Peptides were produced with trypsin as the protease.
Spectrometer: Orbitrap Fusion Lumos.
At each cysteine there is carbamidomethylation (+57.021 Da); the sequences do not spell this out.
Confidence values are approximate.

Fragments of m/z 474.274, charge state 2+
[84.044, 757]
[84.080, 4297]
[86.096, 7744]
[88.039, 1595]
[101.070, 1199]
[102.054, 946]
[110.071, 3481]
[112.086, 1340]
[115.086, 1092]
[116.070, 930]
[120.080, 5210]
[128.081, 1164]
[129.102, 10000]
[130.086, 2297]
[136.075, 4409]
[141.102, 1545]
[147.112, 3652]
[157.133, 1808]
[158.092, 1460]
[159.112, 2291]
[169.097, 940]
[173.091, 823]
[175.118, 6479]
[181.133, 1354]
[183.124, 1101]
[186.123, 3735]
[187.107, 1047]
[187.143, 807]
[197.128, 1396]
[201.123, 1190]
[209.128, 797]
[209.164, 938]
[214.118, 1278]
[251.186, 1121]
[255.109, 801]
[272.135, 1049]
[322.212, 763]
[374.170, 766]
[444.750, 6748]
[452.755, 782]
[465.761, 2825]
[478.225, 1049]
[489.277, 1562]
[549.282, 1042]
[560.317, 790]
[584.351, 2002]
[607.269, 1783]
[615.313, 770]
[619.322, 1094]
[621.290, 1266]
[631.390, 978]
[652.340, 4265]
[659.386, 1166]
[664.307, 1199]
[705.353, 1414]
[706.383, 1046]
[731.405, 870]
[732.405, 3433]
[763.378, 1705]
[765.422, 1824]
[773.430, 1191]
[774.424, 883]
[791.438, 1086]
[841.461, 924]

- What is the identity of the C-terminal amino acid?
  Arginine (R)

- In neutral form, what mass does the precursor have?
  The expression (m/z − 1.00728) × 2 evaluates to 946.533 Da.

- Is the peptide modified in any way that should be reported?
  Yes, as follows: an acetaldehyde adduct on the N-terminus.

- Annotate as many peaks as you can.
  175.118 is y1 +R | 489.277 is y4 +TVN | 652.340 is y5 +Y | 765.422 is y6 +I | 183.124 is b1 +(+26)-R | 560.317 is b4 +IYT | 659.386 is b5 +V | 773.430 is b6 +N | 158.092 is y1-NH3 | 272.135 is y2-NH3 | 631.390 is a5 | 465.761 is p-NH3^2+ | 478.225 is int. YTVN | 86.096 is imm L/I | 112.086 is imm R-NH3 | 136.075 is imm Y

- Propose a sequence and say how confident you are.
    (+26)-RIYTVNR: 85%